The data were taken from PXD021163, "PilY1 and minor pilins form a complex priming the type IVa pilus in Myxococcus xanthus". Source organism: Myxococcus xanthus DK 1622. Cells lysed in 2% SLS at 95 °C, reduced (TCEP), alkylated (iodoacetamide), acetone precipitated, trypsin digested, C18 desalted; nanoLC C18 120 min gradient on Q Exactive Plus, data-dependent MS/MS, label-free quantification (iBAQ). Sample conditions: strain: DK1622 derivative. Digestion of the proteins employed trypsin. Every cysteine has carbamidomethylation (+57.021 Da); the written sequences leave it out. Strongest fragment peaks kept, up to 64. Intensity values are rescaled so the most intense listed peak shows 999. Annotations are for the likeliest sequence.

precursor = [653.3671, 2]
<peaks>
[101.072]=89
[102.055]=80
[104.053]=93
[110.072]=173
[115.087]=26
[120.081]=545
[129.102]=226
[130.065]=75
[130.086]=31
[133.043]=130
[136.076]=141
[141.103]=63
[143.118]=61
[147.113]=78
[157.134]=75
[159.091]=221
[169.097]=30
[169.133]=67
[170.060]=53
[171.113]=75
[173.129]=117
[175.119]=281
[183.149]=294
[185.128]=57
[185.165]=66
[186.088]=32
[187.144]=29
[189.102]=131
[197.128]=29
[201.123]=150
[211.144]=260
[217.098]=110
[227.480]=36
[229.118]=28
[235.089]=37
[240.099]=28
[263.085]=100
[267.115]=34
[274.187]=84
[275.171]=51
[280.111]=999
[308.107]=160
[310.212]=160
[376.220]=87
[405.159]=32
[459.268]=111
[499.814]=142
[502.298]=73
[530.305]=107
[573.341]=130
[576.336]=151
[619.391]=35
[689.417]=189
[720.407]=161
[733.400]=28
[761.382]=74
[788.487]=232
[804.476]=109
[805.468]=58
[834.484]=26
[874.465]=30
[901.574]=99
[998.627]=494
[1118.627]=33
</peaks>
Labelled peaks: 147.11 (y_1); 275.17 (y_3); 376.22 (y_4); 576.34 (y_6); 689.42 (y_7); 788.49 (y_8); 901.57 (y_9); 998.63 (y_10); 499.81 (y_10(2+)); 573.34 (y_11(2+)); 308.11 (b_2); 405.16 (b_3); 129.10 (y_1-H2O); 130.09 (y_1-NH3); 201.12 (y_2-NH3); 133.04 (a_1); 280.11 (a_2); 183.15 (int(PL-CO)); 211.14 (int(PL)); 310.21 (int(PLV)); 120.08 (immonium F)
Sequences that fit:
1. CFPLVLSLTGAK: high
Precursor error: +2.6 ppm; Taxon: Myxococcus xanthus; Order taken from the database: S7-L8, G10-A11